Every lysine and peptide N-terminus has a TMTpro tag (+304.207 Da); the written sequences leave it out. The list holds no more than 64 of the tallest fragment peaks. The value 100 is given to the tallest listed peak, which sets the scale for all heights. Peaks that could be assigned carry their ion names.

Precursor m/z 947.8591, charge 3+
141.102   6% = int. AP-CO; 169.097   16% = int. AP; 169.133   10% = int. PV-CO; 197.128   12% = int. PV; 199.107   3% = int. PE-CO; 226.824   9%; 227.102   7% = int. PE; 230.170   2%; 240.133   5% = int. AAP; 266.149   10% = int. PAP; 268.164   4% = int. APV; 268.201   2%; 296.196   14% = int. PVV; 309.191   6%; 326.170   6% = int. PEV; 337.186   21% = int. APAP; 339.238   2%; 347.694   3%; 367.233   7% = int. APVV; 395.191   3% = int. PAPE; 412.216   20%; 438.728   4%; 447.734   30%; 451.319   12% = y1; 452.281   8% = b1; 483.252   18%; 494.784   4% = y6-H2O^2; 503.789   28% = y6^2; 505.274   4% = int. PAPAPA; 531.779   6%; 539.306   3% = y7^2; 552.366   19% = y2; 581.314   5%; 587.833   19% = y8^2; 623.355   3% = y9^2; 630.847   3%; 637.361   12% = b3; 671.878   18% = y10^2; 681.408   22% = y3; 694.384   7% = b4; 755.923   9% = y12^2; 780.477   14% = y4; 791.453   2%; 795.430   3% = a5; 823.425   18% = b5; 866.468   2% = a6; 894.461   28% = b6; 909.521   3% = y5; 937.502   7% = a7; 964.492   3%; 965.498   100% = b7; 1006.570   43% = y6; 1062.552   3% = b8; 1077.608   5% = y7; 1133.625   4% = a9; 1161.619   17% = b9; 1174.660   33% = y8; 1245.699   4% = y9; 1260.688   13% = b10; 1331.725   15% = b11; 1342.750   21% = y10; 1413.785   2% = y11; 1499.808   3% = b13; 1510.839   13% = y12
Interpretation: FGQGEAAPVVAPAPAPAPEVQ[Deamidated]TK
P(correct): 99%
Modified residues: deamidation on Q21
Elemental formula: C117[13C]14H207N27[15N]4O38
Calculated monoisotopic mass: 2840.5569 Da
Error: -0.5 ppm
Intensity explained: 85%

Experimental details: Protease: trypsin. Recorded on Orbitrap Fusion Lumos.